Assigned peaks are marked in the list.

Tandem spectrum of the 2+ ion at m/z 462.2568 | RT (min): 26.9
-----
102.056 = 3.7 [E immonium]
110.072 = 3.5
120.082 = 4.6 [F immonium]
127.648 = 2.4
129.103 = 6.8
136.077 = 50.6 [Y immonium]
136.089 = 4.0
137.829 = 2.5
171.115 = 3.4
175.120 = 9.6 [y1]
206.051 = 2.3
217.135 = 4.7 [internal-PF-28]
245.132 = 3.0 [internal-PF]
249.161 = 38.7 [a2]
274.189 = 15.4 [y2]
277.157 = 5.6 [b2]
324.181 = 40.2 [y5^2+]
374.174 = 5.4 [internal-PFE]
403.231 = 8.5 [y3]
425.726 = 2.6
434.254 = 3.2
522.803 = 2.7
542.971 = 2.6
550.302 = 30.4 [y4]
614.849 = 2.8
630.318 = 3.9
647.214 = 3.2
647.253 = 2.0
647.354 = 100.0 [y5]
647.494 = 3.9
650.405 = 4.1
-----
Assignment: YLPFEVR 99%
Modifications: none
Elemental formula: C45H66N10O11
Mass error: +8.4 ppm
Explained intensity: 85%
Protein: Biotinyl protein ligase (BPL) and lipoyl protein ligase (LPL), catalytic domain (DEACI_0158, A0A8S0W555)
Taxon: Acididesulfobacillus acetoxydans
Order not fixed by the main ion series: Y1-L2

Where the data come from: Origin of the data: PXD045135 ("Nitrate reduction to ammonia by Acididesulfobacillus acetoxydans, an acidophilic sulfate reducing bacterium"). The origin of the sample is Acididesulfobacillus acetoxydans. Conditions of this sample: strain: DSM 29876; material: cells; medium: anoxic basal medium with glycerol and yeast extract; time: mid-exponential phase; treatment: sulfate as electron acceptor (20 mM sulfate). Proteins were digested with trypsin. Spectra were recorded on Orbitrap Exploris 480 using HCD fragmentation.